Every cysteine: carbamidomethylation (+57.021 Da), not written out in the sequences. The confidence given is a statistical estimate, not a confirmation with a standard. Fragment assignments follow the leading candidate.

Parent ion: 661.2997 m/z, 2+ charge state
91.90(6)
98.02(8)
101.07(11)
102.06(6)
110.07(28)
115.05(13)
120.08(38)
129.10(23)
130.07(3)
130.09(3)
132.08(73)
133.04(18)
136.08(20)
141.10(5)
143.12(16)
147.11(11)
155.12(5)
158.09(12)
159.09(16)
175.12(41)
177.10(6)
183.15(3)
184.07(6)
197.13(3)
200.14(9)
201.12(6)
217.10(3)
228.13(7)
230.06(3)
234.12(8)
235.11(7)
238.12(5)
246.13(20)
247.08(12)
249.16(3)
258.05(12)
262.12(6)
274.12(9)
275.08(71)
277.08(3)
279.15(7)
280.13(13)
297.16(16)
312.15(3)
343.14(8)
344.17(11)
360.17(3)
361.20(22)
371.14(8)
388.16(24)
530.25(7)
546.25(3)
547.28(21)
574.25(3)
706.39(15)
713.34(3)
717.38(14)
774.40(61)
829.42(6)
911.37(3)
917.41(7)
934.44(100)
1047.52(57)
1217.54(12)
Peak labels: 175.12: y1, 361.20: y2, 547.28: y3, 717.38: y5, 774.40: y6, 934.44: y7, 1047.52: y8, 275.08: b2, 388.16: b3, 158.09: y1-NH3, 344.17: y2-NH3, 530.25: y3-NH3, 917.41: y7-NH3, 258.05: b2-NH3, 371.14: b3-NH3, 247.08: a2, 360.17: a3, 115.05: internal-GG, 228.13: internal-GGL, 246.13: internal-CL-CO, 274.12: internal-CL, 133.04: imm. C(cam), 159.09: imm. W
Peptide: NCLCGGLWWR 0.99
Elemental formula: C58H84N18O14S2
Monoisotopic mass: 1320.5856 Da
Precursor mass error: -0.6 ppm
Explained intensity: 57%
Bond coverage: 7 of 9
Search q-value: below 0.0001
Stretches of unproven order: N1-C2, G6-L7

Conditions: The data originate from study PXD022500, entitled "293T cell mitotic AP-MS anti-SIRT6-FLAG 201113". Organism of origin: Homo sapiens. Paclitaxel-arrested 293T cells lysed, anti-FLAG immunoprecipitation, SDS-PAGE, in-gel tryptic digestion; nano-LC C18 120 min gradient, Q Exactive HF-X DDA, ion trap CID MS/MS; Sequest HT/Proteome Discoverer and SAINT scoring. Experimental condition: strain: HEK293T; material: cells; treatment: paclitaxel (mitotic arrest); time: mitosis; medium: DMEM with 10% fetal bovine serum; extract: anti-FLAG immunoprecipitation, in-gel digest. Proteolytic enzyme: trypsin. Ions fragmented via HCD.